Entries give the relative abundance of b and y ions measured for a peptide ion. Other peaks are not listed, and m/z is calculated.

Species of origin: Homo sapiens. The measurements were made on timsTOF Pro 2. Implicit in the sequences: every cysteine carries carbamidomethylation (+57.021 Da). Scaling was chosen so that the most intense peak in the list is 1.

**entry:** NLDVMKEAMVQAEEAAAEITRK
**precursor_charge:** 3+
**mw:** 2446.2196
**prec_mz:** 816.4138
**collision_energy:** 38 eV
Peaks
    228.134 (0.63) "b2"
    343.161 (0.47) "b3"
    359.216 (0.45) "y6(2+)"
    394.735 (1.00) "y7(2+)"
    404.262 (0.10) "y3"
    442.230 (0.34) "b4"
    451.226 (0.57) "b8(2+)"
    517.346 (0.53) "y4"
    559.296 (0.45) "y10(2+)"
    573.270 (0.37) "b5"
    594.815 (0.67) "y11(2+)"
    630.310 (0.38) "b11(2+)"
    646.388 (0.43) "y5"
    658.844 (0.04) "y12(2+)"
    665.828 (0.34) "b12(2+)"
    701.365 (0.35) "b6"
    717.425 (0.56) "y6"
    730.350 (0.49) "b13(2+)"
    773.898 (0.35) "y14(2+)"
    788.462 (0.47) "y7"
    794.871 (0.39) "b14(2+)"
    809.417 (0.23) "y15(2+)"
    830.389 (0.26) "b15(2+)"
    830.408 (0.22) "b7"
    859.500 (0.40) "y8"
    865.908 (0.30) "b16(2+)"
    873.938 (0.39) "y16(2+)"
    901.427 (0.09) "b17(2+)"
    901.445 (0.25) "b8"
    937.986 (0.40) "y17(2+)"
    965.948 (0.39) "b18(2+)"
    988.542 (0.26) "y9"
    1003.506 (0.21) "y18(2+)"
    1032.485 (0.56) "b9"
    1110.554 (0.52) "y20(2+)"
    1117.585 (0.24) "y10"
    1131.554 (0.25) "b10"
    1151.064 (0.38) "b21(2+)"
    1188.622 (0.13) "y11"
    1259.612 (0.27) "b11"
    1316.680 (0.17) "y12"
    1330.649 (0.28) "b12"
    1588.734 (0.12) "b14"
$$$$

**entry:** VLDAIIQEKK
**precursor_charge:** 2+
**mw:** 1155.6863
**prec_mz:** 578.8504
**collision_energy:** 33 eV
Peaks
    213.160 (0.16) "b2"
    275.208 (0.29) "y2"
    328.187 (0.43) "b3"
    399.224 (0.33) "b4"
    404.250 (0.26) "y3"
    512.308 (0.12) "b5"
    532.309 (0.36) "y4"
    645.393 (0.32) "y5"
    753.451 (0.17) "b7"
    758.477 (0.20) "y6"
    829.514 (0.25) "y7"
    944.541 (1.00) "y8"
    1057.625 (0.37) "y9"
$$$$

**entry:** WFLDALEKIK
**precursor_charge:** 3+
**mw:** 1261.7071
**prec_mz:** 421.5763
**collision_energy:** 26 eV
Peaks
    408.745 (0.87) "y7(2+)"
    517.334 (1.00) "y4"
    630.419 (0.74) "y5"
    701.456 (0.48) "y6"
    816.483 (0.37) "y7"
    929.567 (0.29) "y8"
$$$$

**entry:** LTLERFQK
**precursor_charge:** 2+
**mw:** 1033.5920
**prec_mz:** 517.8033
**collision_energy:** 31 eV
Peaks
    215.139 (0.53) "b2"
    422.240 (0.63) "y3"
    578.341 (0.38) "y4"
    613.367 (0.48) "b5"
    707.383 (1.00) "y5"
    760.435 (0.46) "b6"
    820.468 (0.54) "y6"
    888.494 (0.73) "b7"
    921.515 (0.53) "y7"
$$$$

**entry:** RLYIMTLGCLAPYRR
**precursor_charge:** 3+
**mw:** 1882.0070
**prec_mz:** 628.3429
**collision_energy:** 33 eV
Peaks
    296.172 (0.40) "y4(2+)"
    331.690 (0.48) "y5(2+)"
    388.232 (0.31) "y6(2+)"
    389.718 (0.16) "b6(2+)"
    468.248 (0.53) "y7(2+)"
    474.770 (0.56) "b8(2+)"
    494.283 (0.50) "y3"
    496.758 (0.59) "y8(2+)"
    546.340 (0.31) "b4"
    554.786 (0.28) "b9(2+)"
    591.336 (0.95) "y4"
    603.824 (0.56) "y10(2+)"
    646.846 (0.53) "b11(2+)"
    662.373 (0.31) "y5"
    669.344 (0.58) "y11(2+)"
    677.380 (0.24) "b5"
    695.373 (0.32) "b12(2+)"
    725.887 (0.25) "y12(2+)"
    775.457 (0.30) "y6"
    778.428 (0.34) "b6"
    807.418 (0.17) "y13(2+)"
    854.955 (0.38) "b14(2+)"
    863.960 (1.00) "y14(2+)"
    891.512 (0.33) "b7"
    935.488 (0.43) "y7"
    948.534 (0.43) "b8"
    992.509 (0.22) "y8"
    1108.564 (0.20) "b9"
    1221.648 (0.30) "b10"
    1389.738 (0.34) "b12"
$$$$

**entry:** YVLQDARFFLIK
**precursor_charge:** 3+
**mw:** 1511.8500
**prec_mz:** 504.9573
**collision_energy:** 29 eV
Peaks
    260.197 (0.26) "y2"
    263.139 (0.21) "b2"
    373.281 (0.29) "y3"
    376.223 (0.29) "b3"
    412.263 (0.49) "y6(2+)"
    447.782 (0.44) "y7(2+)"
    497.261 (0.20) "b8(2+)"
    504.282 (0.30) "b4"
    520.349 (0.30) "y4"
    569.324 (0.53) "y9(2+)"
    625.866 (1.00) "y10(2+)"
    667.418 (0.34) "y5"
    675.401 (0.33) "y11(2+)"
    846.447 (0.17) "b7"
    894.556 (0.24) "y7"
    993.515 (0.32) "b8"
    1009.583 (0.26) "y8"
    1137.641 (0.29) "y9"
$$$$

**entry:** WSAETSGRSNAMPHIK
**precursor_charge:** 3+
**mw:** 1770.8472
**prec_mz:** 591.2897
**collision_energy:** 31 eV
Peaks
    274.119 (1.00) "b2"
    494.309 (0.78) "y4"
    527.285 (0.70) "y9(2+)"
    555.795 (0.99) "y10(2+)"
    574.260 (0.45) "b11(2+)"
    599.311 (0.45) "y11(2+)"
    649.835 (0.69) "y12(2+)"
    696.386 (0.22) "y6"
    714.357 (0.47) "y13(2+)"
    749.875 (0.70) "y14(2+)"
    793.391 (0.88) "y15(2+)"
    962.433 (0.52) "b9"
$$$$

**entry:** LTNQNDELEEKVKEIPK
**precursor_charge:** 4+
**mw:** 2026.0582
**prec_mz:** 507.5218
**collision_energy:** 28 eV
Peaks
    244.166 (0.37) "y2"
    421.279 (0.41) "y7(2+)"
    457.241 (0.28) "b4"
    485.800 (0.30) "y8(2+)"
    486.292 (0.42) "y4"
    550.322 (1.00) "y9(2+)"
    571.283 (0.14) "b5"
    606.864 (0.70) "y10(2+)"
    614.387 (0.29) "y5"
    686.310 (0.06) "b6"
    707.346 (0.21) "b12(2+)"
    713.456 (0.43) "y6"
    785.920 (0.31) "y13(2+)"
    841.551 (0.25) "y7"
    849.949 (0.50) "y14(2+)"
    970.593 (0.17) "y8"
    1099.636 (0.17) "y9"
    1212.720 (0.24) "y10"
$$$$

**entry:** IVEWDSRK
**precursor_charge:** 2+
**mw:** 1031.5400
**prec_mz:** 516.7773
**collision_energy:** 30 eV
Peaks
    213.160 (0.28) "b2"
    342.202 (1.00) "b3"
    390.246 (0.41) "y3"
    505.273 (0.08) "y4"
    691.352 (0.99) "y5"
    820.395 (0.79) "y6"
    919.463 (0.38) "y7"
$$$$